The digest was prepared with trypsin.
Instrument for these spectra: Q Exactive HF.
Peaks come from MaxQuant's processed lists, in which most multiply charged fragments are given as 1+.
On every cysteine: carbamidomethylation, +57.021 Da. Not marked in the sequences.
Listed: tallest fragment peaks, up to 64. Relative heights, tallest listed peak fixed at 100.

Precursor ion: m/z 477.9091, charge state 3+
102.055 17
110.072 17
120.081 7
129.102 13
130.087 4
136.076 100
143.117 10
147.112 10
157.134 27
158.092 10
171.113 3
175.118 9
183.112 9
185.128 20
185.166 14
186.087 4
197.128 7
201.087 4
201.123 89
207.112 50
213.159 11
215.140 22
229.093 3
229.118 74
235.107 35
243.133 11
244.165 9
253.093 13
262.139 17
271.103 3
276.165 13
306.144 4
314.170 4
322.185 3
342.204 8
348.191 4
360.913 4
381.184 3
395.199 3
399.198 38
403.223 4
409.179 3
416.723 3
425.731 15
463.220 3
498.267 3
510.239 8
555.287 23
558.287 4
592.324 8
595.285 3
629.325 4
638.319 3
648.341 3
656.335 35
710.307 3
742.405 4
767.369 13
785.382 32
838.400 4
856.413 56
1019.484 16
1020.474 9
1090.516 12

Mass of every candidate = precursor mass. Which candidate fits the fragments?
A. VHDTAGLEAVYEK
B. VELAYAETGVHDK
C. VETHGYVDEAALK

B; VELAYAETGVHDK. Compare the matched b and y ions: 1 for A, 13 for B and 2 for C.

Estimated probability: 99%
Peak annotations:
102.055  immonium E
110.072  immonium H
129.102  y1-H2O
130.087  y1-NH3
136.076  immonium Y
147.112  y1
157.134  LA-CO internal
185.128  LA internal
201.087  AE internal
201.123  a2
207.112  AY-CO internal
215.140  EL-CO internal
229.118  b2
235.107  AY internal
243.133  EL internal
253.093  HD internal
262.139  y2
306.144  AYA internal
314.170  ELA internal
342.204  b3
348.191  LAY internal
381.184  y3-H2O
399.198  y3
498.267  y4
510.239  y9++
555.287  y5
558.287  b5-H2O
629.325  b6-H2O
638.319  y6-H2O
656.335  y6
767.369  y7-H2O
785.382  y7
838.400  y8-H2O
856.413  y8
1019.484  y9
1090.516  y10